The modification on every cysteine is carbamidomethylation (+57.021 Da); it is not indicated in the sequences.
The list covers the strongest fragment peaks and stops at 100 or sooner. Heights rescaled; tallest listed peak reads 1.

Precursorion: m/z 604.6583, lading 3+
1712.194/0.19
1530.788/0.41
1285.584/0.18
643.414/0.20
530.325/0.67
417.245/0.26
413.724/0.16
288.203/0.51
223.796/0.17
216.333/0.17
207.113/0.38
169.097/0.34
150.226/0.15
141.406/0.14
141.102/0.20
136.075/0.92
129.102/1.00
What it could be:
1) IPATNNSNNDKILELR [probable]
PTMs: none; Calculated mass: 1810.9537 Da; Share of listed intensity explained: 34%; Protein match: Uncharacterized protein (NVIE_026590, A0A060HNA2); Taxon: Nitrososphaera viennensis; Observed mass: 1810.953 Da; Stretches of unproven order: I1-A3, T4-K11, L15-R16
Fragment matches:
- y2, 288.20
- y3, 417.25
- y4, 530.33
- y5, 643.41
- y13, 1530.79

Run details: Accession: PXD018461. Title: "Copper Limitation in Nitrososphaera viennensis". Sample source (organism): Nitrososphaera viennensis EN76. Sample details: strain: EN76; material: cells; treatment: copper limitation (TETA chelator); time: 13 days; extract: TRIzol protein extract. For digestion, trypsin was used. Data acquired on Q Exactive Plus. Peaks come from MaxQuant's processed lists, in which most multiply charged fragments are given as 1+.